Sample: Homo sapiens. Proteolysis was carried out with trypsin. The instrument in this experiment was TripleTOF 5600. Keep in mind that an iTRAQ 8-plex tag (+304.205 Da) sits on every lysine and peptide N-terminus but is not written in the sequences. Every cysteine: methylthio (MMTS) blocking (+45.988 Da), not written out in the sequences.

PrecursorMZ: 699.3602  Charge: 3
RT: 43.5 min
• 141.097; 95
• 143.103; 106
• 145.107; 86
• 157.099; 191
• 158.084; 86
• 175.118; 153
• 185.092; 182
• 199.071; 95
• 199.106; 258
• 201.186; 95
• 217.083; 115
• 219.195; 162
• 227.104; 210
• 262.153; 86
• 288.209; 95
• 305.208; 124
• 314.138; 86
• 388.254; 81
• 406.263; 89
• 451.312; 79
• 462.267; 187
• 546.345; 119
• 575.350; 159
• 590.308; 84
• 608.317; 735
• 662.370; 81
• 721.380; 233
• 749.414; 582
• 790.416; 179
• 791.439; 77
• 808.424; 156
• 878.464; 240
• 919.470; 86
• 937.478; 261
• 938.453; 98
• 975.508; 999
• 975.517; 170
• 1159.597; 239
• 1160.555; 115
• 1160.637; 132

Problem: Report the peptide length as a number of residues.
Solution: It has 17 residues.

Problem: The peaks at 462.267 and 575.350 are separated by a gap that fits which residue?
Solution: The residue matching the gap of 113.083 is leucine or isoleucine (L/I), residue mass 113.084.

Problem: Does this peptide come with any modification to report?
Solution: Nope.

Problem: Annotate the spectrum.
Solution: y1 175.118, y2 262.153, y4 462.267, y5 575.350, y7 749.414, y8 878.464, y9 975.508, y11 1159.597, b1 406.263, b3 608.317, b5 808.424, b6 937.478, b3-H2O 590.308, b5-H2O 790.416, b6-H2O 919.470, internal PS 185.092, internal SE-H2O 199.071, internal EP-CO 199.106, internal SE 217.083, internal EP 227.104

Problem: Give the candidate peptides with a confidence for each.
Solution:
  TSDISEPSPESSILSSR (0.99)

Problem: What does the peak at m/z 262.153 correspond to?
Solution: The peak at m/z 262.153 comes from y2, that is, the last 2 residues (SR), charge 1+.

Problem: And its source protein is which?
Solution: Calmin (CLMN, Q96JQ2), residues 395 to 411.

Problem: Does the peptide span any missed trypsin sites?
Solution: The peptide contains none.